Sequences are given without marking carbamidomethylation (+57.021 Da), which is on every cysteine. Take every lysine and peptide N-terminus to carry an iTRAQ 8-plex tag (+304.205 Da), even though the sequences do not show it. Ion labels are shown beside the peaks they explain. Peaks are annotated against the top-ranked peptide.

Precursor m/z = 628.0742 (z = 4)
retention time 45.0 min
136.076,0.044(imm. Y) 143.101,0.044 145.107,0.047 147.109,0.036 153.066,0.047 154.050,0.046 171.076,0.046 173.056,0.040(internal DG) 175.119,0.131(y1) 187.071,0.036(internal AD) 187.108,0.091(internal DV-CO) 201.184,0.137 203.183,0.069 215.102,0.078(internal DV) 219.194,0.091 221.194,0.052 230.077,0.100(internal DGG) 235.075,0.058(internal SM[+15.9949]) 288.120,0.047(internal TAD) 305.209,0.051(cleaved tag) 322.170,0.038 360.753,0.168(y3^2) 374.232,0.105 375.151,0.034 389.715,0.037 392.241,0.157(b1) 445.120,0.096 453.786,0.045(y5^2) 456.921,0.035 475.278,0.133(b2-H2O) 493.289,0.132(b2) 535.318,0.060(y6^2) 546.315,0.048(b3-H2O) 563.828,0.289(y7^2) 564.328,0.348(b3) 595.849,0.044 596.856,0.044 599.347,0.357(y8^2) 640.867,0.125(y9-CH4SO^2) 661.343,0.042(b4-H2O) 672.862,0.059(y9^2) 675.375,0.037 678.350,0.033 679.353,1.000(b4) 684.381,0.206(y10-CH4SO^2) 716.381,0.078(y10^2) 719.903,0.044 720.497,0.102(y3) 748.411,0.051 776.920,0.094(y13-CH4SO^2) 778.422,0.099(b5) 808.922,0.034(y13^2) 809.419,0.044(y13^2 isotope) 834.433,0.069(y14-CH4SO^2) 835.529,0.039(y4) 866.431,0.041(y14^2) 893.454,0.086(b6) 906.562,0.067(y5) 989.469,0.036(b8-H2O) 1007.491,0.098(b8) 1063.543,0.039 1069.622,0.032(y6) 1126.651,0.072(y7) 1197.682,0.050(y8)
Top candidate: STADVDGGASM[+15.9949]AGYADLKR - near certain, 99%
Molecular formula: C91[13C]14H173N29[15N]2O37S; Monoisotopic mass: 2508.2740 Da; Error: -2.5 ppm; Backbone bonds with an ion: 16 of 18; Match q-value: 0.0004; From protein: Ccdc126 protein (Ccdc126, F7ERE0); Order taken from the database: L17-K18

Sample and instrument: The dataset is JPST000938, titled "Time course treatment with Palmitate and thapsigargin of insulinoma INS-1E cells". This sample is of Rattus rattus origin. Experimental condition: material: INS-1E insulinoma cells; strain: INS-1E. Digested with trypsin. Instrument: LTQ Orbitrap Velos; fragmentation: HCD.